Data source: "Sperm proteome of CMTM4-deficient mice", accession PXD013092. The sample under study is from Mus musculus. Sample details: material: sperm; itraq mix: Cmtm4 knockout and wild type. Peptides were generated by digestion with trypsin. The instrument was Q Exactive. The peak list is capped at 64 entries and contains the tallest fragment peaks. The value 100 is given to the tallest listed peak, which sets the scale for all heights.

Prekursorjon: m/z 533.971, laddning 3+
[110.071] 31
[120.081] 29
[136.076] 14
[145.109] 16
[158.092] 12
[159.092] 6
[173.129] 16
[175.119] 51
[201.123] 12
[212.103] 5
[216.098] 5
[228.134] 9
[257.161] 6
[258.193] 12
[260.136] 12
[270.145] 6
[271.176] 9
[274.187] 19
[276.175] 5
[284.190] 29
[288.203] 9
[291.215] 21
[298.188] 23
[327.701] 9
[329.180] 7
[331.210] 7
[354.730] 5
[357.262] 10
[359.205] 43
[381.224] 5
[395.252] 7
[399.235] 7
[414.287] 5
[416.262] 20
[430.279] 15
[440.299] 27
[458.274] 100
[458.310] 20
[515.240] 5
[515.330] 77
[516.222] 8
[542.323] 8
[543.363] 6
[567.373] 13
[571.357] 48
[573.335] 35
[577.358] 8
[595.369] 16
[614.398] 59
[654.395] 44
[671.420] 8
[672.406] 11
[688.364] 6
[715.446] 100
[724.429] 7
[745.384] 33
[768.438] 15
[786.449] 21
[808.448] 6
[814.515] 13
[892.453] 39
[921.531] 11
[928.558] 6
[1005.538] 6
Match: (itraq4)-LVTHLFGDGLEVR, probability 0.99
Matched intensity: 33% | Backbone bonds with an ion: 10 of 12 | Taxon: Mus musculus | Measured neutral mass: 1598.891 Da | Order not shown by the fragments: G9-E11
What each peak is: [(175.119, "y1"), (274.187, "y2"), (573.335, "y5"), (688.364, "y6"), (745.384, "y7"), (892.453, "y8"), (1005.538, "y9"), (258.193, "b1"), (357.262, "b2"), (458.310, "b3"), (595.369, "b4"), (298.188, "b4++"), (354.730, "b5++"), (158.092, "y1-NH3"), (257.161, "y2-NH3"), (440.299, "b3-H2O"), (577.358, "b4-H2O"), (567.373, "a4"), (110.071, "imm. H"), (120.081, "imm. F"), (145.109, "intact tag")]